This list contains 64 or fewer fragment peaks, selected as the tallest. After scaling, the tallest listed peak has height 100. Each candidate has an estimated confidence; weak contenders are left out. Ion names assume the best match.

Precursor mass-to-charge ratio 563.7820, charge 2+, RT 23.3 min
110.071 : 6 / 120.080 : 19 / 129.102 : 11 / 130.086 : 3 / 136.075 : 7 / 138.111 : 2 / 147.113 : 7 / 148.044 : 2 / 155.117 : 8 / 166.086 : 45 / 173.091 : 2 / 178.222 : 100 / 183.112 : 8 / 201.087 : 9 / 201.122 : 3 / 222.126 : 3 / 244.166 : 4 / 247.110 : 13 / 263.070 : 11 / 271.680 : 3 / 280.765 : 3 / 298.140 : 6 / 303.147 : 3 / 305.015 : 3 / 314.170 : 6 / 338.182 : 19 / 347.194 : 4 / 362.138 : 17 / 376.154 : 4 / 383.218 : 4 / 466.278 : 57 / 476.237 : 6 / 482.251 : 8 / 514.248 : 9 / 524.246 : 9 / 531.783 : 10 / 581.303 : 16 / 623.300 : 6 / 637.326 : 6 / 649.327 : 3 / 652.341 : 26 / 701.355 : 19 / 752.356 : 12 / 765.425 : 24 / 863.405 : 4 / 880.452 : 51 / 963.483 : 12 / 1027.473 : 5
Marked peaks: 466.278 [y3], 880.452 [y7], 652.341 [y5], 765.425 [y6], 362.138 [b3], 581.303 [y4], 247.110 [b2], 963.483 [y8-CH4SO], 129.102 [y1-H2O], 531.783 [p-CH4SO(2+)], 514.248 [y8(2+)], 183.112 [b2-CH4SO], 482.251 [y8-CH4SO(2+)], 147.113 [y1], 136.075 [imm. Y], 298.140 [b3-CH4SO], 383.218 [y6(2+)], 376.154 [int. M[Oxidation]DL], 130.086 [y1-NH3]
Interpretation: VM[Oxidation]DLADYRK (very strong)
Modified residues: oxidation on M2; Monoisotopic mass: 1125.5488 Da; Precursor mass error: +0.5 ppm; Explained intensity: 47%; Cleavages seen: 7 of 8; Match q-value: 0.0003; Precursor neutral mass: 1125.549 Da

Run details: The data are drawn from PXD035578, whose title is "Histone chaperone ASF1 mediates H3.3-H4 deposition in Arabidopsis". Sample origin: Arabidopsis thaliana. Cleavage enzyme: trypsin. Fragmentation mode: HCD.